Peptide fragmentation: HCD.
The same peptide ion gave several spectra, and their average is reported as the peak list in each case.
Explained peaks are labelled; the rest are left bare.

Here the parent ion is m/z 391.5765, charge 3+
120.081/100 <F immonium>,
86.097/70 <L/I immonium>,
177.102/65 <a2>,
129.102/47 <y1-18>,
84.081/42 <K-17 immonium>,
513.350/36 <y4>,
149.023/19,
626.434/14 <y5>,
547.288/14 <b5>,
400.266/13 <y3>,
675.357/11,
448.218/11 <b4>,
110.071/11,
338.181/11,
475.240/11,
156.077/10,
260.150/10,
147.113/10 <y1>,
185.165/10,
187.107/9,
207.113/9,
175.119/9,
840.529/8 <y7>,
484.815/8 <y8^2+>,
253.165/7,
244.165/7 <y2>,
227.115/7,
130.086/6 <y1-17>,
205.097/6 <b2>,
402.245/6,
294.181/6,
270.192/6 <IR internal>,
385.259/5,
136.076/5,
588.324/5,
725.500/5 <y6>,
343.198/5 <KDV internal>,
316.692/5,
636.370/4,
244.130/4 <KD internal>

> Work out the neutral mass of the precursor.
1171.708 Da, the result of (m/z minus 1.00728) times 3.

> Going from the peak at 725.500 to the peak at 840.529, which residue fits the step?
Taking the difference yields 115.029, in agreement with aspartate (D), residue mass 115.027.

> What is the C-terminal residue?
The residue is lysine (K).

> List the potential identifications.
{"GFKDVLIRPK": "99%"}

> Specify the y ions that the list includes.
y1, y2, y3, y4, y5, y6, y7 and y8.

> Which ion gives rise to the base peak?
Assignment for m/z 120.081: F immonium, i.e. the immonium ion of phenylalanine.

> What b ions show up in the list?
b2, b4 and b5.

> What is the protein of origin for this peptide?
GMP reductase (guaC, P60560), residues 10 to 19.